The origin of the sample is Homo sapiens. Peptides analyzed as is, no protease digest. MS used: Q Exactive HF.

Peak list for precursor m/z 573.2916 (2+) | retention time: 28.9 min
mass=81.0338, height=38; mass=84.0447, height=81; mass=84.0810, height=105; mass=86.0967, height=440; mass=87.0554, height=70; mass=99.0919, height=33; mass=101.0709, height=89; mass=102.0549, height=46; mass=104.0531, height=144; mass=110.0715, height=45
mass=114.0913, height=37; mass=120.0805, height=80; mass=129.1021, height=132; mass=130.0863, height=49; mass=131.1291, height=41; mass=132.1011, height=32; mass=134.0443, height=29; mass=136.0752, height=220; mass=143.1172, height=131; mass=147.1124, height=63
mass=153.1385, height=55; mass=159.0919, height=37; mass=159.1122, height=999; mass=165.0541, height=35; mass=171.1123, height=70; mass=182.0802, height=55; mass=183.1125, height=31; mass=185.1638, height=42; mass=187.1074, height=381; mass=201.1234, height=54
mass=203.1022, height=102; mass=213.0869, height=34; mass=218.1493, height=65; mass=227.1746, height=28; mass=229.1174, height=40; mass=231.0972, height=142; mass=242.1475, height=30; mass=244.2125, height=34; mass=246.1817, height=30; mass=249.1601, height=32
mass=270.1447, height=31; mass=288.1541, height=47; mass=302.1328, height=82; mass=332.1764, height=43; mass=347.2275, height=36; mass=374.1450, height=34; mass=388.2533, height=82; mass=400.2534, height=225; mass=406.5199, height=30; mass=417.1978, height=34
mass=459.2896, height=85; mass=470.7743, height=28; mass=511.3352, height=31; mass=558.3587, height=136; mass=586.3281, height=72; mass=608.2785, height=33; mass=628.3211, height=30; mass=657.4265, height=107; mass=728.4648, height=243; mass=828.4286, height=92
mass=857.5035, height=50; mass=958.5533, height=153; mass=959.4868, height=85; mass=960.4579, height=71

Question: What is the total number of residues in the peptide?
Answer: 10 amino acid residues.

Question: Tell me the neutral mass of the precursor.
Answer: First m/z − 1.00728, then × 2: 1144.569 Da.

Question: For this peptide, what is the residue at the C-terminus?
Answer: K, lysine.

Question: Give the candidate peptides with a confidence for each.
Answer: SVMNQWPGVK
Assignment confidence: 98%
Not ruled out: none close

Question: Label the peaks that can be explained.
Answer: 147.1124: y(1), 246.1817: y(2), 400.2534: y(4), 586.3281: y(5), 828.4286: y(7), 959.4868: y(8), 187.1074: b(2), 129.1021: y(1)-18, 130.0863: y(1)-17, 159.1122: a(2), 374.1450: internal-MNQ, 84.0447: imm(Q-17), 84.0810: imm(K-17), 87.0554: imm(N), 101.0709: imm(Q), 104.0531: imm(M), 159.0919: imm(W)

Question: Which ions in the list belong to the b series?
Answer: b2.